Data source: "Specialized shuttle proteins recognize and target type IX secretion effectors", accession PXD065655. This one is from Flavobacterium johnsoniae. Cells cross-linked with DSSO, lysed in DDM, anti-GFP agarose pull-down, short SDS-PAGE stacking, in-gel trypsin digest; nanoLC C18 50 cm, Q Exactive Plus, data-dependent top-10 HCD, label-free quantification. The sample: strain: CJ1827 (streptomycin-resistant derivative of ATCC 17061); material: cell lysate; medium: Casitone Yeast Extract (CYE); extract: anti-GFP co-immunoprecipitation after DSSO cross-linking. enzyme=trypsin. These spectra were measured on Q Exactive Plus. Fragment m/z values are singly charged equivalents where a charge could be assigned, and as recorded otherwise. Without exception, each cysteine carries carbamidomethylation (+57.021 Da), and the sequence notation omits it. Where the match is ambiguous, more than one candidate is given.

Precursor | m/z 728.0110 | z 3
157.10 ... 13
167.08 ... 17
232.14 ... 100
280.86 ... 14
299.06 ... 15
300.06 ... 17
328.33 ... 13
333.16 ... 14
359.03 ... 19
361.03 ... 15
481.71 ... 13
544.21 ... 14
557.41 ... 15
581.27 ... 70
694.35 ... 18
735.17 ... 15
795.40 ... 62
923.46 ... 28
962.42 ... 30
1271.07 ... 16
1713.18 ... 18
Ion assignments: 232.14 y2, 333.16 internal FGQ, 581.27 y5, 694.35 y6, 795.40 y7, 923.46 y8
Putative peptide: QWFGQEDAPSLQTLSFN[+0.9840]GR
Assignment confidence: 90%
PTMs: deamidation on N17 | Molecular formula: C97H140N26O32 | Calculated monoisotopic mass: 2181.0127 Da | Precursor error: -0.7 ppm | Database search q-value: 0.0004 | Species: Flavobacterium johnsoniae